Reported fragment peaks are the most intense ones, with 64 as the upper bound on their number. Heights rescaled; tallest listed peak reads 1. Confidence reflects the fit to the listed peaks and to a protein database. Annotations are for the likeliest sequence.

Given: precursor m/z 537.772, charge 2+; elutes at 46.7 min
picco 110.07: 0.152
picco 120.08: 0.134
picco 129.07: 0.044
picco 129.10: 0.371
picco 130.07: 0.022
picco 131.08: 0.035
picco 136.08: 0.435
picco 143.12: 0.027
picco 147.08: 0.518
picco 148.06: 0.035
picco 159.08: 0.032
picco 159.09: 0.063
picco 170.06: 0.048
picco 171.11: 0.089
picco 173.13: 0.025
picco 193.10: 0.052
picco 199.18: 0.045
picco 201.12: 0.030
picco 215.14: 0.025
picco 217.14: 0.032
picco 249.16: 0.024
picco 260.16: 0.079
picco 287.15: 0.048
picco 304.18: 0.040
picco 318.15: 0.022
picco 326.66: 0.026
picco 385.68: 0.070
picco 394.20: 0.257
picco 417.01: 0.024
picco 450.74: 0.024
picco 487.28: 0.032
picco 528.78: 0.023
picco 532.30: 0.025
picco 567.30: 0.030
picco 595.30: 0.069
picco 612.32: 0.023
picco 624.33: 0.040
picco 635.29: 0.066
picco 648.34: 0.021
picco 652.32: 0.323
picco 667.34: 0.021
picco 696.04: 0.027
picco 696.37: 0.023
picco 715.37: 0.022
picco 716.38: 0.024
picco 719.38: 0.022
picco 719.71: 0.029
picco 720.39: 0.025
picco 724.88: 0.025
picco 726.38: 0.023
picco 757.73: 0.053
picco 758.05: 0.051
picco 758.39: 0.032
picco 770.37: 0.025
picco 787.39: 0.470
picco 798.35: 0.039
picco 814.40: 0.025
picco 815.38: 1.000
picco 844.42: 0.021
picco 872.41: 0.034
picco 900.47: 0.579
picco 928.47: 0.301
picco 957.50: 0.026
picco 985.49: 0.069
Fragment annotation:
- Imm-F, 120.08
- y2-H2O, 129.07
- Imm-Y, 136.08
- internal IG-CO, 143.12
- y2, 147.08
- internal IG, 171.11
- y3, 260.16
- b2-NH3, 287.15
- b2, 304.18
- b5-NH3 2+, 318.15
- b5 2+, 326.66
- a4, 567.30
- b4, 595.30
- b5-NH3, 635.29
- b5, 652.32
- a6, 787.39
- b6, 815.38
- a7, 900.47
- b7, 928.47
- a8, 957.50
- b8, 985.49
Candidates, best first: {"FRYQGYIGA": 0.99}
Mods: none
Chemical formula: C51H71N13O13
Monoisotopic mass: 1073.5294 Da
Bonds covered: 6 of 8
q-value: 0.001
Protein match: Proteasome subunit beta type-7 (PSMB7, Q99436)
Location: 131-139
Taxon: Homo sapiens
Precursor neutral mass: 1073.529 Da
Order not shown by the fragments: F1-R2, Y3-Q4

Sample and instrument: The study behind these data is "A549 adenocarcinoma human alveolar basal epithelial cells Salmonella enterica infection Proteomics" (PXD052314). Organisms in this study: Escherichia coli and Homo sapiens. Conditions of this sample: strain: A549; material: cells. Protease treatment was omitted before the peptides were measured. Fragmentation by HCD; spectra measured on Orbitrap Exploris 480.